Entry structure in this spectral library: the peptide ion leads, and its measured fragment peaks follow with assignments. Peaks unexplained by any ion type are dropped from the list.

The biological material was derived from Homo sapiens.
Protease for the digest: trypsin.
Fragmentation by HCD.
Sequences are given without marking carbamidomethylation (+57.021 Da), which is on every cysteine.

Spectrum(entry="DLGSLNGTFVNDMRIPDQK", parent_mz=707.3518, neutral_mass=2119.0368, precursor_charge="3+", mz=[101.071,120.081,129.103,130.087,147.114,171.113,201.124,228.135,229.119,257.161,258.144,275.171,286.140,355.159,372.187,373.172,444.240,487.252,681.841,732.378,760.878,809.380,817.906,874.436,887.460,946.468,1116.552,1362.670,1617.765], intensity=[4.2,11.5,17.6,3.7,16.7,4.1,100.0,4.2,32.7,10.6,16.2,14.8,12.0,10.6,4.1,9.1,3.3,16.8,8.3,7.1,17.7,10.4,22.2,11.8,4.4,20.8,8.5,3.5,3.7], ann=["imm(Q)","imm(F)","y1-H2O","y1-NH3","y1","int. LG","a2","int. LN","b2","y2-H2O","a3","y2","b3","b4-H2O","y3-H2O","b4","y7++","y4","y11++","y12++","y13++","y14-NH3++","y14++","y15++","y7","y17++","y9","y11","y14-NH3"])
ID confidence: 99%